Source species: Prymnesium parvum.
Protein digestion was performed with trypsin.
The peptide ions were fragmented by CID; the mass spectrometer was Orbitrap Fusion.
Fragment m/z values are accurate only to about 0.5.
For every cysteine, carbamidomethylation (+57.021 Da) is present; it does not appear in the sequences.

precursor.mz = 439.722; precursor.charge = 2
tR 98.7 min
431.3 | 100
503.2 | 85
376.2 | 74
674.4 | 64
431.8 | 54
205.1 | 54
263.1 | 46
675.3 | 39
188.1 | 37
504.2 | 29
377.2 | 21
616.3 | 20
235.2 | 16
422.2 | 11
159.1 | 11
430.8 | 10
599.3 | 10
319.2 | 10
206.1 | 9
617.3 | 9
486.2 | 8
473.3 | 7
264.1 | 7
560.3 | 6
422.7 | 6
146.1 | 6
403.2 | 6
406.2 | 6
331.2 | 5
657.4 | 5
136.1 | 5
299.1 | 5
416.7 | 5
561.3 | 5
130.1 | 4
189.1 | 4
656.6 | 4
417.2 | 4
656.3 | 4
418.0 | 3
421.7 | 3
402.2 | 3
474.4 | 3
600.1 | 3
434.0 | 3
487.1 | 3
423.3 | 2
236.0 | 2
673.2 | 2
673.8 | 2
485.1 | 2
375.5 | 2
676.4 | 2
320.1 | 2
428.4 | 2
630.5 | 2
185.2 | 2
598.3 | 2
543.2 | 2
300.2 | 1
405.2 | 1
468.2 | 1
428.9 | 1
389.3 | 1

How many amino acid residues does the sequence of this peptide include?
Length: 7 residues.

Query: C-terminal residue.
Tryptophan (W).

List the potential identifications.
- YVLPSNW: 99%

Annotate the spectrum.
immonium W 159.1, y1 205.1, a2 235.2, b2 263.1, y2 319.2, b3 376.2, b3 M+1 377.2, y3 406.2, parent-H2O(2+) 430.8, b4 473.3, b4 M+1 474.4, y4-NH3 486.2, y4-NH3 M+1 487.1, y4 503.2, y4 M+1 504.2, b5 560.3, y5-H2O 598.3, y5-NH3 599.3, y5-NH3 M+1 600.1, y5 616.3, y5 M+1 617.3, b6-H2O 656.3, b6-NH3 657.4, b6 674.4

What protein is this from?
Chlorophyll a-b binding protein, chloroplastic (AB1Y20_001867, A0AB34J772), residues 273 to 279.